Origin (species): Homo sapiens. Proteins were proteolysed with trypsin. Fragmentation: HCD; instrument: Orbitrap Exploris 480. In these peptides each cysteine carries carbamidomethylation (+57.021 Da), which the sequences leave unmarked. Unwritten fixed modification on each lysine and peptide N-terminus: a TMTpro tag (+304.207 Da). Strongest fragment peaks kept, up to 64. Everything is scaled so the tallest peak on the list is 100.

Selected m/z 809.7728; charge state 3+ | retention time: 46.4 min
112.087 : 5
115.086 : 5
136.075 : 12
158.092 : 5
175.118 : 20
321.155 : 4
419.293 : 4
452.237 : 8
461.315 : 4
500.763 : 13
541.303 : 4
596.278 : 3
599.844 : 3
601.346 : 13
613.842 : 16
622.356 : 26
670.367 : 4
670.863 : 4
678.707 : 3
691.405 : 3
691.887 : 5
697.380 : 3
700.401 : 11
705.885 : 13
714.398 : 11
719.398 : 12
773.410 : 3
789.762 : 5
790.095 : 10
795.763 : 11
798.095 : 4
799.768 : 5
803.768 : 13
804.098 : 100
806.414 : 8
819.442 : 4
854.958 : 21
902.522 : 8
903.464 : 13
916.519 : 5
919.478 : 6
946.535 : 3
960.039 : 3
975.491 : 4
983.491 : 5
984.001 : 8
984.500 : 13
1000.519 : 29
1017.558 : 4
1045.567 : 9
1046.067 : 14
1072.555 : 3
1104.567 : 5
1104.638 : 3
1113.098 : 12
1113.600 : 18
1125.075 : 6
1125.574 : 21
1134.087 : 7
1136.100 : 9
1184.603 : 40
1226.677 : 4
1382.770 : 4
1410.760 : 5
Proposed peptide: REEAPSLRP(+15.99)APPPISGGGYR (confidence 75%); else something unlisted (confidence 25%)
Observed mass: 2426.297 Da
What each peak is:
112.087	imm. R-NH3
136.075	imm. Y
158.092	y1-NH3
175.118	y1
321.155	y2-NH3
452.237	y9++
461.315	b1
500.763	y10++
596.278	y6
613.842	b8-NH3++
622.356	b8++
670.367	b9-NH3++
670.863	b9-NH3++ iso1
691.405	a3
705.885	b10-NH3++
714.398	b10++
719.398	b3
773.410	b4-NH3
803.768	p-H2O+++
804.098	p-NH3+++
806.414	y8
819.442	y16++
854.958	y17++
903.464	y9
916.519	b14++
919.478	y18++
960.039	b15++
975.491	y19-NH3++
983.491	y10-NH3
984.001	y19++
984.500	y19++ iso1
1000.519	y10
1045.567	b18++
1046.067	b18++ iso1
1184.603	y12
1226.677	b8-NH3
1410.760	b10-NH3